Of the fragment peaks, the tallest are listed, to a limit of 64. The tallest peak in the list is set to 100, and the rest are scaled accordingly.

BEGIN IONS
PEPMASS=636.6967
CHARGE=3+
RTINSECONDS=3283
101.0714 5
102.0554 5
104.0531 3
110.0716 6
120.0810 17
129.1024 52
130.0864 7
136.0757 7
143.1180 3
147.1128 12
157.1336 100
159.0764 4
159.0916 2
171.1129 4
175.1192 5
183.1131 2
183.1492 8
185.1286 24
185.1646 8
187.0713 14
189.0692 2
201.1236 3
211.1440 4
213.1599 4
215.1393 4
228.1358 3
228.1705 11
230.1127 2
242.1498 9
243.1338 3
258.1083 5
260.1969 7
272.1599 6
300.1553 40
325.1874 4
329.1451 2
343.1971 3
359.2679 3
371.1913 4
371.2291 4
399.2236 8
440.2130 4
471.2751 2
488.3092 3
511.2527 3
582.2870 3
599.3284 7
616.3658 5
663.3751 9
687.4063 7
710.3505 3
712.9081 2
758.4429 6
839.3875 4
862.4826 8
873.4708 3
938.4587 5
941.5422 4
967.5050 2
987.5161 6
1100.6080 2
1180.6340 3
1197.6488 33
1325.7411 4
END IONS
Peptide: AIGEIVKPINDAAQEVIK [confident, 99%]
Error: -2.4 ppm; Matched intensity: 85%; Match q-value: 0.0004; Residues the ladder does not order: A1-I2, P8-I9
Ions assigned: 101.0714 is Imm-Q; 102.0554 is Imm-E; 129.1024 is y1-H2O; 130.0864 is y1-NH3; 143.1180 is IG-CO internal; 147.1128 is y1; 157.1336 is a2; 159.0764 is GE-CO internal; 171.1129 is IG internal; 183.1492 is PI-CO internal; 185.1286 is b2; 185.1646 is IV-CO internal; 187.0713 is GE internal; 211.1440 is PI internal; 213.1599 is IV internal; 215.1393 is EI-CO internal; 228.1358 is IN internal; 228.1705 is VK internal; 230.1127 is QE-CO internal; 242.1498 is b3; 243.1338 is EI internal; 258.1083 is QE internal; 260.1969 is y2; 300.1553 is IGE internal; 325.1874 is PIN internal; 329.1451 is AQE internal; 343.1971 is a4; 359.2679 is y3; 371.1913 is b4; 399.2236 is GEIV internal; 440.2130 is PIND internal; 488.3092 is y4; 511.2527 is PINDA internal; 582.2870 is PINDAA internal; 599.3284 is y11^2; 616.3658 is y5; 663.3751 is y12^2; 687.4063 is y6; 712.9081 is y13^2; 758.4429 is y7; 862.4826 is y16^2; 873.4708 is y8; 987.5161 is y9; 1180.6340 is y11-NH3; 1197.6488 is y11; 1325.7411 is y12

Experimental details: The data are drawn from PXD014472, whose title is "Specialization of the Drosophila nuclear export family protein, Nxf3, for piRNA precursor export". Sample organism: Drosophila melanogaster. Ovaries from about 100 w1118 flies lysed in RIPA buffer, Nxf3 immunoprecipitated with an antibody on protein A/G magnetic beads, trypsin-digested on beads, analysed on a Q Exactive HF and searched with SequestHT in Proteome Discoverer 2.2. Conditions of this sample: strain: w1118; material: ovary; genotype: wild type (control); time: 3-5 days old; treatment: Nxf3 immunoprecipitation; extract: anti-Nxf3 immunoprecipitate, on-bead trypsin digest. The protease here was trypsin. Note that the data were acquired on Q Exactive HF with HCD fragmentation.